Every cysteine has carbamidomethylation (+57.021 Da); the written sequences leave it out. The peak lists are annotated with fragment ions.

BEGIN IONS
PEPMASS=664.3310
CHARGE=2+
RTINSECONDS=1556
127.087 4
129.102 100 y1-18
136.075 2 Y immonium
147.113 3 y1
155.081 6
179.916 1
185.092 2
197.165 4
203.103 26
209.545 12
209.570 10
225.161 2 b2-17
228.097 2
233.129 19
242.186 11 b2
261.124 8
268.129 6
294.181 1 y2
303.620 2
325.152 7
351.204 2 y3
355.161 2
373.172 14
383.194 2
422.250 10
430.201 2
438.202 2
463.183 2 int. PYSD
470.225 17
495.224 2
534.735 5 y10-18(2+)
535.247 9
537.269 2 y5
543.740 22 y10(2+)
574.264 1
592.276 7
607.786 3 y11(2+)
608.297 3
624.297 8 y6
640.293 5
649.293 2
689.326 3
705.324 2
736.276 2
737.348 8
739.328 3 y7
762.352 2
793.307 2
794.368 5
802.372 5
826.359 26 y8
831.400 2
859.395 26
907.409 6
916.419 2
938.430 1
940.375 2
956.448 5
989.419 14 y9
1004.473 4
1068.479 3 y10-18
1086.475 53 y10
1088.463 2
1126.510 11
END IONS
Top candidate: LKPYSDSDAGFK
Confidence: very strong
Modified residues: none; Calculated mass: 1326.6456 Da; Mass error: +1.4 ppm; Share of listed intensity explained: 49%; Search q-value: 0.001; Precursor neutral mass: 1326.647 Da; Order taken from the database: D8-A9

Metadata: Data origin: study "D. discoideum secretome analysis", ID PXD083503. This sample is of Dictyostelium discoideum origin. Proteins were proteolysed with trypsin. Analysis was carried out on Q Exactive.